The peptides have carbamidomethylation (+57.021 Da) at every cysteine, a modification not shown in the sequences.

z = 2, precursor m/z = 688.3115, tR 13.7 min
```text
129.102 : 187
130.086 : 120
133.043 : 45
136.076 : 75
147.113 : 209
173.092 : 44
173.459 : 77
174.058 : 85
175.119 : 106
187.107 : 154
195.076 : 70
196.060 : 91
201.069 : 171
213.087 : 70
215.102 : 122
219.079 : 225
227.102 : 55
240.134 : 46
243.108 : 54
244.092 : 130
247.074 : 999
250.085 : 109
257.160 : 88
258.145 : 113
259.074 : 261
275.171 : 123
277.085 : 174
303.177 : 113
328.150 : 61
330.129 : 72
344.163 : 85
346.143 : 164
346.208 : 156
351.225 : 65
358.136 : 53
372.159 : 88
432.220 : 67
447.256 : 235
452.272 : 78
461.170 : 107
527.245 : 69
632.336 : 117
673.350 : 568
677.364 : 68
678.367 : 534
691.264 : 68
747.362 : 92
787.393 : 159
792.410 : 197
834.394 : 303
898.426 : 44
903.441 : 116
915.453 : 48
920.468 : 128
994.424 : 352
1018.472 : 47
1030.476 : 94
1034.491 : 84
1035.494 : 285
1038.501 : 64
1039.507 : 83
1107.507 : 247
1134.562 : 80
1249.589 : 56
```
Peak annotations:
ion	m/z
y1	147.113
y2	275.171
y3	346.208
y4	447.256
y6	673.350
y7	787.393
y8	915.453
y9	1030.476
b2	247.074
b3	346.143
b4	461.170
y1-H2O	129.102
y1-NH3	130.086
y2-H2O	257.160
y2-NH3	258.145
y8-NH3	898.426
a2	219.079
PET internal	328.150
DVD internal	330.129
DQN internal	358.136
PETAQ internal	527.245
Best candidate: MDVDQNPETAQK (99%)
Mass error: -0.1 ppm
Bond coverage: 9 of 11
Observed mass: 1374.608 Da

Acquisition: Proteolytic enzyme: trypsin. Data were collected with HCD fragmentation on Orbitrap Fusion.